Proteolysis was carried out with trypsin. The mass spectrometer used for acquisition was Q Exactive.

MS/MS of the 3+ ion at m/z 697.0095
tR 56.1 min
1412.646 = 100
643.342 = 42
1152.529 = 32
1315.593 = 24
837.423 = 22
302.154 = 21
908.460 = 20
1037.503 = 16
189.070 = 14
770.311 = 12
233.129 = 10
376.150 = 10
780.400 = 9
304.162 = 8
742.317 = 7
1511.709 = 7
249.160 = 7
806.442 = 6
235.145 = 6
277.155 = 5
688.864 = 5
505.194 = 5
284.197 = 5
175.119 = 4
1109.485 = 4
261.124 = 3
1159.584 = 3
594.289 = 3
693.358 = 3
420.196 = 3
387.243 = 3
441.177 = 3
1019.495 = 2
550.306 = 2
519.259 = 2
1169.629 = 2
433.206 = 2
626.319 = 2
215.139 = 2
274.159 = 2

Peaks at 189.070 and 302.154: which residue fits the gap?
The spacing comes out at 113.084. That corresponds to leucine or isoleucine (L/I), residue mass 113.084.

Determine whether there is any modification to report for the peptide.
None.

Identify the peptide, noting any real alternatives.
1. MGLLYVPYDEAGHPIEER: firm, 99%

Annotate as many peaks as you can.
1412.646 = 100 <y12+>
643.342 = 42 <y5+>
1152.529 = 32 <y10+>
1315.593 = 24 <y11+>
837.423 = 22 <y7+>
302.154 = 21 <b3+>
908.460 = 20 <y8+>
1037.503 = 16 <y9+>
189.070 = 14 <b2+>
770.311 = 12 <?>
233.129 = 10 <int. PY-CO>
376.150 = 10 <int. PYD>
780.400 = 9 <y6+>
304.162 = 8 <y2+>
742.317 = 7 <?>
1511.709 = 7 <y13+>
249.160 = 7 <int. LY-CO>
806.442 = 6 <?>
235.145 = 6 <?>
277.155 = 5 <int. LY>
688.864 = 5 <?>
505.194 = 5 <int. PYDE>
284.197 = 5 <int. GLL>
175.119 = 4 <y1+>
1109.485 = 4 <?>
261.124 = 3 <int. PY>
1159.584 = 3 <?>
594.289 = 3 <?>
693.358 = 3 <?>
420.196 = 3 <?>
387.243 = 3 <?>
441.177 = 3 <?>
1019.495 = 2 <y9-H2O+>
550.306 = 2 <?>
519.259 = 2 <y9++>
1169.629 = 2 <?>
433.206 = 2 <y3+>
626.319 = 2 <y5-NH3+>
215.139 = 2 <?>
274.159 = 2 <a3+>

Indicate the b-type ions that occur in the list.
b2 and b3.

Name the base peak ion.
Peak m/z 1412.646 -> y12+: the last 12 residues (PYDEAGHPIEER), charge 1+.

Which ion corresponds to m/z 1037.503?
Peak m/z 1037.503 -> y9+: the last 9 residues (EAGHPIEER), charge 1+.